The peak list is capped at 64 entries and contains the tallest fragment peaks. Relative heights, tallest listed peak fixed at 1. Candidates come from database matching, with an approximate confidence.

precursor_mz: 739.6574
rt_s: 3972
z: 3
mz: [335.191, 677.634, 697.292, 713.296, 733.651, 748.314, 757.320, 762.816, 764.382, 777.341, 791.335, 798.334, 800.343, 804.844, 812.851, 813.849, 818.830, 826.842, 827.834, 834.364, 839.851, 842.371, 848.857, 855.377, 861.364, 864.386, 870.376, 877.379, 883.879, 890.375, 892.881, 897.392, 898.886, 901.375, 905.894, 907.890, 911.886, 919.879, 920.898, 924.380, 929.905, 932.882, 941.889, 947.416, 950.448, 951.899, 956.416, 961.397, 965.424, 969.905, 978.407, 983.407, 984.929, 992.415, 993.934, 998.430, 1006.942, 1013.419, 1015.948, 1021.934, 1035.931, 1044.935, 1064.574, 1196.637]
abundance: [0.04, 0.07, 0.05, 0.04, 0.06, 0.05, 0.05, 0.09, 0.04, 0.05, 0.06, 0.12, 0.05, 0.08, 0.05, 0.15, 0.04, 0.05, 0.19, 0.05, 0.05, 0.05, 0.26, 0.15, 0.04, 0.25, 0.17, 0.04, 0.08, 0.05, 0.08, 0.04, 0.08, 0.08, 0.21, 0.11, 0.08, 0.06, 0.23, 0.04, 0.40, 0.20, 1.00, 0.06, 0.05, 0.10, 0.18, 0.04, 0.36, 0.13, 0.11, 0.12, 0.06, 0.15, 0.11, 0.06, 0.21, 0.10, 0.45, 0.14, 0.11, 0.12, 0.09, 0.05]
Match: unidentified

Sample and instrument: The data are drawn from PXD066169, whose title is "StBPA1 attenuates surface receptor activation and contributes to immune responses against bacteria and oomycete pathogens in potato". The sample originates from Solanum tuberosum. The study examines how the potato immune regulator StBPA1 controls pattern-recognition receptor signalling and resistance to bacterial wilt and late blight. This run is an in vitro kinase assay in which recombinant GST-StBPA was incubated with the MBP-StBAK1 kinase domain, and phosphorylation sites on StBPA were mapped by LC-MS/MS. Proteolytic enzyme: trypsin. The spectra were recorded on Q Exactive.